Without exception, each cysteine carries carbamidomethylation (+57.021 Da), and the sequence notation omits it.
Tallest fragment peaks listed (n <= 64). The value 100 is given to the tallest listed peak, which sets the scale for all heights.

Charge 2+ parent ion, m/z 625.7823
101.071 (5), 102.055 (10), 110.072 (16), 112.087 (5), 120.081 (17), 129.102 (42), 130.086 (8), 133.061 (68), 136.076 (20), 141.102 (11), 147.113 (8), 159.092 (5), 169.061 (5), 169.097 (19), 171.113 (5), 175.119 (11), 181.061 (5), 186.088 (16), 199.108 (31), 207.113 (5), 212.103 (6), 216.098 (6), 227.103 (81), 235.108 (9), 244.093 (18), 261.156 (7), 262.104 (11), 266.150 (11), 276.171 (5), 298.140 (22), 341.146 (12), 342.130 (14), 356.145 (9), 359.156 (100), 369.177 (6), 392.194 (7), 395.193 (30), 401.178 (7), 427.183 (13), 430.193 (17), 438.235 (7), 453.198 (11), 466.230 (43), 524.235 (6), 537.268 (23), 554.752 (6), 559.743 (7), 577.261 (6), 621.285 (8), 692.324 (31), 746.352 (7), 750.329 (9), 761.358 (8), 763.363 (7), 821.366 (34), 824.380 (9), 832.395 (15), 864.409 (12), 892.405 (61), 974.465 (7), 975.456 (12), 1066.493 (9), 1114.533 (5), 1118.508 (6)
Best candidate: APEEPPAEAPEN (prob. 99%)
Mods: none
Formula: C53H79N13O22
Calculated monoisotopic mass: 1249.5463 Da
Error: +3.0 ppm
Explained intensity: 67%
Bond coverage: 10 of 11
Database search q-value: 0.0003
Protein: Large ribosomal subunit protein bL17 (rplQ, P9WHD3)
Position in protein: 169-180
Precursor neutral mass: 1249.550 Da
Residues the ladder does not order: A1-P2
Matched peaks:
immonium E 102.06
y1 133.06
a2 141.10
b2 169.10
internal PE-CO 199.11
internal PE 227.10
y2-H2O 244.09
y2 262.10
internal PPA 266.15
b3 298.14
y3-H2O 341.15
y3-NH3 342.13
internal PEE 356.15
y3 359.16
internal PAEA 369.18
internal EPPA 395.19
b4 427.18
y4 430.19
internal PEEP 453.20
internal PPAEA 466.23
b5 524.24
b6 621.29
b7 692.32
b8 821.37
y8 824.38
a9 864.41
b9 892.41
b11 1118.51

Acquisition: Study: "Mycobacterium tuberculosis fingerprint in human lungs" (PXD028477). Species in the dataset: Homo sapiens and Mycobacterium tuberculosis H37Rv. Proof-of-concept study testing whether pulmonary tuberculosis can be diagnosed from exhaled breath condensate (EBC) by detecting Mycobacterium tuberculosis lipids, lipoarabinomannan and proteins. Label-free proteomics compared individual EBCs from smear-positive adult TB patients and culture- or smear-positive children with healthy adults, healthy children and adults with bacterial pneumonia, and followed some children during anti-TB treatment. The proteins had been digested by trypsin. Instrument used: Q Exactive HF-X.